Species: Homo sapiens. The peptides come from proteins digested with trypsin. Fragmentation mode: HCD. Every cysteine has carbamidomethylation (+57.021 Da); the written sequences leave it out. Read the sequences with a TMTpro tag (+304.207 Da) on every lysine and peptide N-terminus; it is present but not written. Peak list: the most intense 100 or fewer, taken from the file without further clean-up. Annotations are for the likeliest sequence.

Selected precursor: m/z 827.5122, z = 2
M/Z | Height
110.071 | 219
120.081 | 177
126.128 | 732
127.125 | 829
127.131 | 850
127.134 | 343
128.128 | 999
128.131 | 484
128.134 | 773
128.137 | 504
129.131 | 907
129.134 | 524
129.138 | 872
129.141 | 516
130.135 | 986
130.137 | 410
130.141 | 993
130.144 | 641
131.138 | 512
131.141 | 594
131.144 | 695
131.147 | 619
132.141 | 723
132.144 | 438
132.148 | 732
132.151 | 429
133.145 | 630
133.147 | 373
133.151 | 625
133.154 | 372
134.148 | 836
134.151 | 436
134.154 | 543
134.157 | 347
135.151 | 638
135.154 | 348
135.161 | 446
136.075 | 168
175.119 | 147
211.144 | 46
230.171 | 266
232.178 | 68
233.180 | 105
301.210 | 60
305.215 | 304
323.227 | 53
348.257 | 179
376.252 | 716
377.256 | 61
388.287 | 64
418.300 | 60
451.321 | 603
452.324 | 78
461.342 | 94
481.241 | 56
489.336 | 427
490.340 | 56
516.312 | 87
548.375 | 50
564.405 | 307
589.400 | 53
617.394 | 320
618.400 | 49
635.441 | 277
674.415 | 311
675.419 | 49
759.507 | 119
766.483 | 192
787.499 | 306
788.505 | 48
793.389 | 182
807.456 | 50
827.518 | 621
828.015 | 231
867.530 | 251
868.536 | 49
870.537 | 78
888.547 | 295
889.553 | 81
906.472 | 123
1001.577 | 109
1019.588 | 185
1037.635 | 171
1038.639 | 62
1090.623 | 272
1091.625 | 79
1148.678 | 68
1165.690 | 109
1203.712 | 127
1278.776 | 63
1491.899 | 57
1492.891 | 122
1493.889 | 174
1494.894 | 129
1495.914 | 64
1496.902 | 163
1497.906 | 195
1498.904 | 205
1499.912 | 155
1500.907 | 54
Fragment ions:
reporter ion: 126.128
reporter ion: 127.125
reporter ion: 127.131
reporter ion: 127.134
reporter ion: 128.128
reporter ion: 128.131
reporter ion: 128.134
reporter ion: 128.137
reporter ion: 129.131
reporter ion: 129.134
reporter ion: 129.138
reporter ion: 129.141
reporter ion: 130.135
reporter ion: 130.137
reporter ion: 130.141
reporter ion: 130.144
reporter ion: 131.138
reporter ion: 131.141
reporter ion: 131.144
reporter ion: 131.147
reporter ion: 132.141
reporter ion: 132.144
reporter ion: 132.148
reporter ion: 132.151
reporter ion: 133.145
reporter ion: 133.147
reporter ion: 133.151
reporter ion: 133.154
reporter ion: 134.148
reporter ion: 134.151
reporter ion: 134.154
reporter ion: 134.157
reporter ion: 135.151
reporter ion: 135.154
reporter ion: 135.161
tag ion: 305.215
a1+: 348.257
b1+: 376.252
b1+ iso1: 377.256
y1+: 451.321
y1+ iso1: 452.324
a2+: 461.342
b2+: 489.336
b2+ iso1: 490.340
y2+: 564.405
a3+: 589.400
b3+: 617.394
b3+ iso1: 618.400
y3+: 635.441
b4+: 674.415
b4+ iso1: 675.419
a5+: 759.507
y4+: 766.483
b5+: 787.499
b5+ iso1: 788.505
precursor++: 827.518
precursor++ iso1: 828.015
y5+: 867.530
y5+ iso1: 868.536
b6-H2O+: 870.537
b6+: 888.547
b6+ iso1: 889.553
b7-H2O+: 1001.577
b7+: 1019.588
y7+: 1037.635
y7+ iso1: 1038.639
b8+: 1090.623
b8+ iso1: 1091.625
y8+: 1165.690
b9+: 1203.712
y9+: 1278.776
First choice: AIQGLTMALK, near certain, 99%
Mods: only the fixed ones
Elemental formula: C62[13C]14H134N14[15N]4O19S
Monoisotopic mass: 1653.0144 Da
Mass error: -2.8 ppm
Share of listed intensity explained: 90%
Bond coverage: 9 of 9
Source protein: CDK5 regulatory subunit-associated protein 2 (CDK5RAP2, Q96SN8)
Observed mass: 1653.010 Da
Order not shown by the fragments: none